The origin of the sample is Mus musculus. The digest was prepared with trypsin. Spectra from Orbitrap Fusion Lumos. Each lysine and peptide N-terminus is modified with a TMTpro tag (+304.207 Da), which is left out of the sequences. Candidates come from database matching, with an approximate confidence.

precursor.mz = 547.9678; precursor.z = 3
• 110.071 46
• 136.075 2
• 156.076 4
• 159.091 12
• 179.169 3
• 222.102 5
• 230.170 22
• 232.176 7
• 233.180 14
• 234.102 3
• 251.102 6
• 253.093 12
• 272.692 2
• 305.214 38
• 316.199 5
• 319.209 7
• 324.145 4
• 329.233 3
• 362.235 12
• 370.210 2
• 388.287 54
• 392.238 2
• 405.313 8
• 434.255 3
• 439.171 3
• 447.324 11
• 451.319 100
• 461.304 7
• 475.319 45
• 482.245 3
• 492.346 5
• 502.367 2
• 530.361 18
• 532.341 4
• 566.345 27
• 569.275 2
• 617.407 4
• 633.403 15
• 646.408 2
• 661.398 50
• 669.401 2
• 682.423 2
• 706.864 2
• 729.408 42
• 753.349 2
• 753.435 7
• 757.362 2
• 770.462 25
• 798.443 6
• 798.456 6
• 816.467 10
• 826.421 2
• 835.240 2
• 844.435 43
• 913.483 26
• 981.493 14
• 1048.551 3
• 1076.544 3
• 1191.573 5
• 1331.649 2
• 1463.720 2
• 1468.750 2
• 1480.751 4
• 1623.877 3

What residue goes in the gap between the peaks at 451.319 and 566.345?
Measured gap 115.026 versus residue mass 115.027: a match to aspartate (D).

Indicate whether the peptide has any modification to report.
Yes. Modification list: deamidation on N5.

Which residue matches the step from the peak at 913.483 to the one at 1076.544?
Between the peaks lies a gap of 163.061, matching tyrosine (Y), for which the residue mass is 163.063.

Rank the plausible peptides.
GIWHN[+0.9840]YDK (confidence 0.99)

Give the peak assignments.
y1 at 451.319, b3 at 661.398, imm. H at 110.071, b2 at 475.319, y4 at 844.435, y3 at 729.408, whole tag at 305.214, y2 at 566.345, b5 at 913.483, a4 at 770.462, a3 at 633.403, y5 at 981.493, b1 at 362.235, imm. W at 159.091, internal HN[+0.9840] at 253.093, a2 at 447.324, b4 at 798.456, b7 at 1191.573, internal WH at 324.145, y5-H2O++ at 482.245, b6 at 1076.544, internal WHN[+0.9840] at 439.171, a6 at 1048.551, y4-H2O at 826.421, imm. Y at 136.075

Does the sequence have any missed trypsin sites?
The peptide contains none.

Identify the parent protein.
Creatine kinase S-type, mitochondrial (Ckmt2, Q6P8J7), residues 250 to 257.

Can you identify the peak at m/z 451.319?
Peak m/z 451.319 -> y1: the last residue (K), charge 1+.

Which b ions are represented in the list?
b1, b2, b3, b4, b5, b6 and b7.